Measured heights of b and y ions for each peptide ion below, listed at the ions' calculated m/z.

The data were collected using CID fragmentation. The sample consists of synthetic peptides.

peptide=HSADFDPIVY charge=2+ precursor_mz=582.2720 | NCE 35
182.081 5 y1
225.098 1 b2
281.150 10 y2
296.135 1 b3
337.132 1 b6++
385.659 1 b7++
394.234 1 y3
442.201 10 b8++
491.286 3 y4
491.735 100 b9++
558.231 1 b5
606.313 1 y5
673.258 4 b6
753.382 1 y6
770.310 1 b7
868.409 1 y7
883.394 26 b8
982.463 22 b9

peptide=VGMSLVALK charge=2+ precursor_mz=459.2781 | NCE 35
147.113 5 y1
157.097 14 b2
260.197 8 y2
272.197 1 y5++
288.138 8 b3
331.234 22 y3
375.170 6 b4
381.233 52 y7++
409.744 1 y8++
430.302 24 y4
488.254 9 b5
543.386 28 y5
587.322 9 b6
630.419 100 y6
658.359 6 b7
761.459 79 y7
771.443 11 b8
818.480 86 y8

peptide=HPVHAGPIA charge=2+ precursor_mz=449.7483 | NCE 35
203.139 1 y2
235.119 4 b2
236.127 1 b4++
283.158 1 y6++
300.156 9 b6++
300.192 9 y3
334.187 2 b3
348.682 11 b7++
357.213 4 y4
381.219 14 y8++
405.224 100 b8++
428.250 8 y5
471.246 6 b4
542.283 4 b5
565.309 2 y6
599.305 9 b6
664.378 3 y7
696.358 1 b7
761.430 27 y8
809.442 1 b8

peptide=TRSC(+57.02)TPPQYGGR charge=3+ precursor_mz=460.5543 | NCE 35
145.085 1 y3++
173.098 1 b3++
175.119 1 y1
226.616 3 y4++
232.140 2 y2
253.113 1 b4++
258.156 8 b2
289.162 18 y3
303.637 9 b5++
339.172 4 y6++
345.188 1 b3
352.163 23 b6++
387.698 100 y7++
400.690 12 b7++
438.222 7 y8++
452.225 41 y4
464.719 1 b8++
505.219 3 b4
518.237 1 y9++
546.251 19 b9++
561.753 4 y10++
574.761 2 b10++
580.284 10 y5
603.272 1 b11++
606.266 66 b5
639.804 1 y11++
677.337 30 y6
703.319 1 b6
774.389 15 y7
800.372 1 b7
875.437 1 y8
928.431 2 b8

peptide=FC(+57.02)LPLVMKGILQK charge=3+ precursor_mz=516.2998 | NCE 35
147.113 1 y1
251.173 1 y4++
275.171 1 y2
308.106 14 b2
343.732 1 y6++
388.255 1 y3
409.252 2 y7++
421.190 4 b3
501.340 5 y4
518.243 1 b4
523.780 1 b9++
558.361 6 y5
563.854 21 y10++
580.322 1 b10++
620.396 100 y11++
631.327 2 b5
636.864 1 b11++
686.456 2 y6
700.412 26 y12++
700.893 26 b12++
730.396 2 b6
817.496 2 y7
861.436 1 b7
916.565 1 y8
989.531 1 b8
1029.649 1 y9
1046.553 1 b9
1126.702 1 y10
1159.637 1 b10
1239.786 1 y11
1272.721 1 b11

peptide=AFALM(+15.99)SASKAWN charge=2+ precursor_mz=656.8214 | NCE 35
219.113 1 b2
290.150 2 b3
319.140 6 y2
382.190 1 y7++
390.177 1 y3
403.234 2 b4
462.236 13 b9++
497.755 24 b10++
512.250 1 y9++
518.272 2 y4
547.769 2 y10++
550.269 4 b5
590.795 97 b11++
605.304 3 y5
621.303 3 y11++
637.301 6 b6
676.341 4 y6
708.339 5 b7
763.373 4 y7
795.371 4 b8
910.409 3 y8
923.466 10 b9
994.503 100 b10
1023.493 1 y9
1094.530 1 y10
1180.582 4 b11